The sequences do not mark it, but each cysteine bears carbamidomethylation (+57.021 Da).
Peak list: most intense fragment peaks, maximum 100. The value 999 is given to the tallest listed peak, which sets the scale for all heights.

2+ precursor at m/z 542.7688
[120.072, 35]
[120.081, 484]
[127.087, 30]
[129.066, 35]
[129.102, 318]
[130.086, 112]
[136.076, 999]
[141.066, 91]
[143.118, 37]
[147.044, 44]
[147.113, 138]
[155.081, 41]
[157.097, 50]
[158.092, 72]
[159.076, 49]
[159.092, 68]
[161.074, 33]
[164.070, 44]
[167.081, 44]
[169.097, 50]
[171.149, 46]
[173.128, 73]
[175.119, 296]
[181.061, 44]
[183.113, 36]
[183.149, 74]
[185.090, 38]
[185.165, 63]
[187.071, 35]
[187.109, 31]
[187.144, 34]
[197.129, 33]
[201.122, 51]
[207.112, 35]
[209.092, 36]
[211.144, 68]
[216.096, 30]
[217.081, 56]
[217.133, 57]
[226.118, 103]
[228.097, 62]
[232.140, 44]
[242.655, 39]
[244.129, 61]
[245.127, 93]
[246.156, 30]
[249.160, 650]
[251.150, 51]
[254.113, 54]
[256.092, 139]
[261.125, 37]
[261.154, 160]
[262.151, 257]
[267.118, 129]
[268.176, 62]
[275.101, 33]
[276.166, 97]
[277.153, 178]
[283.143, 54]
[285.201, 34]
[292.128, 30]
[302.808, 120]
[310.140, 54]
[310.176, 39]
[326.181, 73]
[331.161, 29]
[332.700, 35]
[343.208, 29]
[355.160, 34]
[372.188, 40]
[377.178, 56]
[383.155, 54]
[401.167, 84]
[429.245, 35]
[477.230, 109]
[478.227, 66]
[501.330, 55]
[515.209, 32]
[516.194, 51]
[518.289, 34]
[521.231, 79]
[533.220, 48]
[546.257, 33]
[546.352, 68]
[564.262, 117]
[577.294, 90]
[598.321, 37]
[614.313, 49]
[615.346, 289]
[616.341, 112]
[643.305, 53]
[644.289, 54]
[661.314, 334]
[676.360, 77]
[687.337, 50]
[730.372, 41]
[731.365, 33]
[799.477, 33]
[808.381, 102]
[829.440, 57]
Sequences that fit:
- LYFPSSENK (99%)
PTMs: none
Formula: C50H73N11O16
Monoisotopic mass: 1083.5237 Da
Backbone bonds with an ion: 6 of 8
Organism: Proteus mirabilis
Neutral mass: 1083.523 Da
Peaks accounted for: 147.113 -> y1 +K; 261.154 -> y2 +N; 477.230 -> y4 +SE; 564.262 -> y5 +S; 661.314 -> y6 +P; 331.161 -> y6++; 808.381 -> y7 +F; 277.153 -> b2 +LY; 129.102 -> y1-H2O; 130.086 -> y1-NH3; 244.129 -> y2-NH3; 372.188 -> y3-H2O; 643.305 -> y6-H2O; 644.289 -> y6-NH3; 249.160 -> a2; 157.097 -> int PS-CO; 167.081 -> int PS-H2O; 185.090 -> int PS; 217.081 -> int SE; 217.133 -> int FP-CO; 245.127 -> int FP; 401.167 -> int PSSE; 515.209 -> int PSSEN; 120.081 -> immonium F; 136.076 -> immonium Y

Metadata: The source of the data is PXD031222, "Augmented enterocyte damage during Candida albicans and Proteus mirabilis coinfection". Species listed for the study: Candida albicans and Proteus mirabilis HI4320. Sample details: strain: HI4320; medium: KBM cell culture medium; treatment: none (unconditioned medium); time: 5 h. The peptides come from proteins digested with trypsin. MS used: Q Exactive HF.